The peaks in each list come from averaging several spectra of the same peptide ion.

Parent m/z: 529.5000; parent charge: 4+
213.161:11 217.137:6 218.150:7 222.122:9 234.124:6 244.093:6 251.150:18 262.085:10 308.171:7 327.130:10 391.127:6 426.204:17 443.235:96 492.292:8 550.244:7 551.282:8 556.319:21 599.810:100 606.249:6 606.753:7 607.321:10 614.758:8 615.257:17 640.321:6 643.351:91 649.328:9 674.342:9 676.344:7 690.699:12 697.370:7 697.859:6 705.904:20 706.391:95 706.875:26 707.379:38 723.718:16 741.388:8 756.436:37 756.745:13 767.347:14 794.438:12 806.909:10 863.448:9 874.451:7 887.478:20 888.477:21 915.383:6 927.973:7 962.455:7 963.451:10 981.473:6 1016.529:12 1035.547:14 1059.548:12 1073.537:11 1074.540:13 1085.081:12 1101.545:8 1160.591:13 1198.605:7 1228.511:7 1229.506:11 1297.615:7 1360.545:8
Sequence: IHGLADC(+57.02)M(+15.99)QGEMISLPGNR
Match probability: 0.99
Alternative assignments: nothing close
Mods: carbamidomethylation on C7 and oxidation on M8
Formula: C86H143N27O29S3
Calculated mass: 2113.9707 Da
Cleavages seen: 12 of 18
What each peak is: 443.24 y4, 643.35 y6, 756.44 y7, 888.48 y8 M+1, 556.32 y5, 887.48 y8, 251.15 b2, 426.20 y4-17, 767.35 b7, 1074.54 y10 M+1, 1016.53 y9, 1073.54 y10, 607.32 b6, 222.12 y4^2+, 492.29 b5, 614.76 b11^2+, 550.24 b10^2+, 1228.51 b11, 308.17 b3, 606.75 b11-17^2+ M+1, 606.25 b11-17^2+

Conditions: Organism: Escherichia coli. The spectra were recorded with HCD fragmentation.